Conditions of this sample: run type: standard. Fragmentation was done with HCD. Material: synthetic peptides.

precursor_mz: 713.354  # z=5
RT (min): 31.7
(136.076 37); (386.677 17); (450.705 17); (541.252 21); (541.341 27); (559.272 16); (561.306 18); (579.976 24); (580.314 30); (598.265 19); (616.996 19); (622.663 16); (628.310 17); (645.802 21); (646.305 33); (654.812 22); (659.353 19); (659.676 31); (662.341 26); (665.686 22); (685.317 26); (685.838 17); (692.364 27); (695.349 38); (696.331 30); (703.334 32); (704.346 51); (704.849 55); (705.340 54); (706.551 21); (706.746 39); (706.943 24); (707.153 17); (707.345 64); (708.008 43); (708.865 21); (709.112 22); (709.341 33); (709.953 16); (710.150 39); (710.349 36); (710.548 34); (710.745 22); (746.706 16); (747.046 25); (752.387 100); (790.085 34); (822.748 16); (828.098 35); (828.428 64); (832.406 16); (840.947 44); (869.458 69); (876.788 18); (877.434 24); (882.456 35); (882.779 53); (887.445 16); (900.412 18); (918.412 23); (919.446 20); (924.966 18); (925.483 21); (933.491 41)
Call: QETSLSGSQYNINFQQGPSISLHSGLHHRPDK, 90%
Mods: none; Intensity explained: 45%; Bonds covered: 11 of 31; Neutral mass: 3561.734 Da; Order not fixed by the main ion series: Q1-L5, S8-Q9, N13-Q15, P18-I20, S21-K32
Peaks accounted for: 136.076 [Imm-Y]; 541.252 [b5-H2O]; 559.272 [b5]; 579.976 [y16(3+)]; 580.314 [y16(3+) 13C]; 622.663 [y17(3+)]; 646.305 [b6]; 685.317 [b7-H2O]; 692.364 [y12(2+)]; 703.334 [b7]; 709.953 [precursor-NH3(5+)]; 710.150 [precursor-NH3(5+) 13C]; 710.349 [precursor-NH3(5+) 13C2]; 710.548 [precursor-NH3(5+) 13C3]; 752.387 [y20(3+)]; 790.085 [y21(3+)]; 828.098 [y22(3+)]; 828.428 [y22(3+) 13C]; 840.947 [y15(2+)]; 869.458 [y16(2+)]; 882.456 [y23(3+)]; 900.412 [b9-H2O]; 918.412 [b9]; 924.966 [y17-NH3(2+)]; 933.491 [y17(2+)]